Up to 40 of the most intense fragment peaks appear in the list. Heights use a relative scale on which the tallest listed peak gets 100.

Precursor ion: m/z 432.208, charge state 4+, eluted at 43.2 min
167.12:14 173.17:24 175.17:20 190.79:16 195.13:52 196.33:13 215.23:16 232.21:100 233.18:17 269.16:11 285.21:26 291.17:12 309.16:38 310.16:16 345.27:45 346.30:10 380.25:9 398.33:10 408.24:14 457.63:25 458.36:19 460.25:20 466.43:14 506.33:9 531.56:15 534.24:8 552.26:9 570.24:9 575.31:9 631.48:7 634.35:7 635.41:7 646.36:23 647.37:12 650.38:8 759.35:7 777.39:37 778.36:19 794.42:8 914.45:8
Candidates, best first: {"GHNVGSLFHMADDLGR": "secure, 99%"}
Modifications: none; Monoisotopic mass: 1724.8053 Da; Bond coverage: 14 of 15; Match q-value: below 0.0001; Protein match: Dystrophin Dp71b (Dmd, A0A023ZT56); Taxon: Mus musculus
Peak labels:
a2: 167.12
y3(2+): 173.17
y1: 175.17
b2: 195.13
y2-NH3: 215.23
y2: 232.21
b3-H2O: 291.17
b3: 309.16
y3: 345.27
a4: 380.25
b4: 408.24
y8(2+): 457.63
y4: 460.25
b9-H2O(2+): 466.43
y9(2+): 531.56
b6-H2O: 534.24
b6: 552.26
y5: 575.31
y11(2+): 631.48
y6: 646.36
y7-H2O: 759.35
y7: 777.39
y7 M+1: 778.36
b8-H2O: 794.42
y8: 914.45

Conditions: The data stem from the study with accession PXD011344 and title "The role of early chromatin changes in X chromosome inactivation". The biological source of the sample is Mus musculus. Experimental condition: strain: TX1072 female embryonic stem cell line or derived clone; material: embryonic stem cell nuclear extract; extract: anti-FLAG immunoprecipitation, on-bead digest. Proteolysis was carried out with trypsin. The mass spectrometer used was Orbitrap Fusion, with HCD as the fragmentation method. Expect fragment mass errors of up to 0.5 m/z.